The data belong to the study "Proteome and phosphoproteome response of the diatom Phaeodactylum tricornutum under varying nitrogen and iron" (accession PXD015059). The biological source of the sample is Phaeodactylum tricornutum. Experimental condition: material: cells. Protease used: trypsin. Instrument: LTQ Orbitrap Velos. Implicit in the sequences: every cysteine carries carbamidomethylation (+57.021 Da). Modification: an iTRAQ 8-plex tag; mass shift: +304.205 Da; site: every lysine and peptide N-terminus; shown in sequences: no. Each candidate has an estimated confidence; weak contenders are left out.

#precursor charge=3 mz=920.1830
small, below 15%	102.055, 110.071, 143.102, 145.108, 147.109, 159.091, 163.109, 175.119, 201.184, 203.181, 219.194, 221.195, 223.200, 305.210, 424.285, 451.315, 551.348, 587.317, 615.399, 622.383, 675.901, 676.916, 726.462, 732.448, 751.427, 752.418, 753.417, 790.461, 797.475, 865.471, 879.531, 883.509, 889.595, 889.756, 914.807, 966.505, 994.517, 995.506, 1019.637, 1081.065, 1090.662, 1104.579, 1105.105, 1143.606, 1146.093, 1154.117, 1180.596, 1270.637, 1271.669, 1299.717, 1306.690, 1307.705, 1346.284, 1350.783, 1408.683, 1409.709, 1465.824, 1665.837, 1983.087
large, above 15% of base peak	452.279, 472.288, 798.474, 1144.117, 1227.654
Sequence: FVAENEWIDFLAKDPSIR - very likely, 90%
Modifications: only the fixed ones
Precursor error: +11.6 ppm
Bond coverage: 13 of 17
Species: Phaeodactylum tricornutum
Neutral mass: 2757.527 Da
Order not fixed by the main ion series: F10-L11, A12-K13, P15-I17
Peak labels: 102.06 is Imm-E | 159.09 is Imm-W | 175.12 is y1 | 305.21 is intact tag | 424.29 is a1 | 452.28 is b1 | 472.29 is y4 | 551.35 is b2 | 587.32 is y5 | 622.38 is b3 | 675.90 is y9++ | 751.43 is b4 | 865.47 is b5 | 994.52 is b6 | 1090.66 is y7 | 1104.58 is y16++ | 1144.12 is b14++ | 1154.12 is y17++ | 1180.60 is b7 | 1227.65 is b16-NH3++ | 1350.78 is y9 | 1408.68 is b9 | 1465.82 is y10